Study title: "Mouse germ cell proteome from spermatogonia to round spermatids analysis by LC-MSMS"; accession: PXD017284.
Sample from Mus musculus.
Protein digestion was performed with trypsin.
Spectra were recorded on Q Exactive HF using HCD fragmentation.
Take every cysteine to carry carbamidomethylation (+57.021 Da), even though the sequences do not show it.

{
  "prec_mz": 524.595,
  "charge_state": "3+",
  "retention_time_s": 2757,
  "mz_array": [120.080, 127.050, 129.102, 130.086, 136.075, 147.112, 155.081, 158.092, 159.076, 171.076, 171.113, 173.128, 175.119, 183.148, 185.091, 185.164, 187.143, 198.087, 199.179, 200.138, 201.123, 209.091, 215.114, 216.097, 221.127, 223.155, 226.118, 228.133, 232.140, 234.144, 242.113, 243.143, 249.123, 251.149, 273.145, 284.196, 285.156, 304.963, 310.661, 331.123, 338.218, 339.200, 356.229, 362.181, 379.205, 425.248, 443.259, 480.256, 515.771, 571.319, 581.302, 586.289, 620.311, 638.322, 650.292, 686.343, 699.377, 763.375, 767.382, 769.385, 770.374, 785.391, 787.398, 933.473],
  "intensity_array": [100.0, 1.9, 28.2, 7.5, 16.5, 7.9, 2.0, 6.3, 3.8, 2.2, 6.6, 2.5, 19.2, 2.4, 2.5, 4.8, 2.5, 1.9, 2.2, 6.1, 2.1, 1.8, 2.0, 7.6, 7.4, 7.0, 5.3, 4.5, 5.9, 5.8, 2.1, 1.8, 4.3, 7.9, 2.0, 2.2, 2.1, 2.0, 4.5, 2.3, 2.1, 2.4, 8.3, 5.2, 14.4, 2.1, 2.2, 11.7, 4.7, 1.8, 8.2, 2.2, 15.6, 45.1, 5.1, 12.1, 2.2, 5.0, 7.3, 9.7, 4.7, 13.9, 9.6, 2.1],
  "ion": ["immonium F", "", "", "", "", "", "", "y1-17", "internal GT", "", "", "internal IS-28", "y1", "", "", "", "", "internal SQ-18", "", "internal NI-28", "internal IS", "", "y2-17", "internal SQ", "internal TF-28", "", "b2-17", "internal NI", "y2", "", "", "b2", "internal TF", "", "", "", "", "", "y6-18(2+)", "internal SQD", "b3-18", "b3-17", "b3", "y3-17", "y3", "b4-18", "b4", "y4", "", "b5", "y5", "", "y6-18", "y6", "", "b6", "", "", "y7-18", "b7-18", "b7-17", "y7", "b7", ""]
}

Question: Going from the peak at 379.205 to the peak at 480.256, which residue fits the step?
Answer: That is a gap of 101.051, so it matches threonine (T) (residue mass 101.048).

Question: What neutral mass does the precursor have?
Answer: Computed: 1570.763 Da. Method: (m/z − 1.00728) × 3.

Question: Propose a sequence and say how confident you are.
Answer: {"KNISQDTFGTTFGR": "99%"}
Another precursor seems to contribute: IGLINDM[+15.9949]VR, 2+, precursor 523.78. Ions: b2 171.113, b3 284.196, y5 650.292, y6 763.375, y8 933.473